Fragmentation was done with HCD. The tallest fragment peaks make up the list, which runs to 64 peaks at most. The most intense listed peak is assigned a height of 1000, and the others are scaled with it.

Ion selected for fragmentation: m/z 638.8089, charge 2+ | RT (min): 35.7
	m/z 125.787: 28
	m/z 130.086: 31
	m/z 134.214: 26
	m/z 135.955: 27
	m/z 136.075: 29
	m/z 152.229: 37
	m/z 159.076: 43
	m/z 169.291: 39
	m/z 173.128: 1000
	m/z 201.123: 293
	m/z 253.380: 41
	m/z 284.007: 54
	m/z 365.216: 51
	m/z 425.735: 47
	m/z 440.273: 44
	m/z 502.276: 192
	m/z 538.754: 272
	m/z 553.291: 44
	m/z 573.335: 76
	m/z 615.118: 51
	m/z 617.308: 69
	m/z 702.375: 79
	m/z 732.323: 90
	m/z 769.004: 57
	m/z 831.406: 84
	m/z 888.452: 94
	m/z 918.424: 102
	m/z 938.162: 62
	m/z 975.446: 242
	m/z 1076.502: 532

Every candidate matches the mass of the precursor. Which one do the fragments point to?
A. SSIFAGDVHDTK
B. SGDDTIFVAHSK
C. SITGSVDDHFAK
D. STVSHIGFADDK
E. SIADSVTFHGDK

C (SITGSVDDHFAK).

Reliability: confident
Peak identities:
- 365.216: y3
- 502.276: y4
- 617.308: y5
- 732.323: y6
- 831.406: y7
- 918.424: y8
- 975.446: y9
- 1076.502: y10
- 538.754: y10^2
- 201.123: b2
- 130.086: y1-NH3
- 173.128: a2
- 159.076: internal TG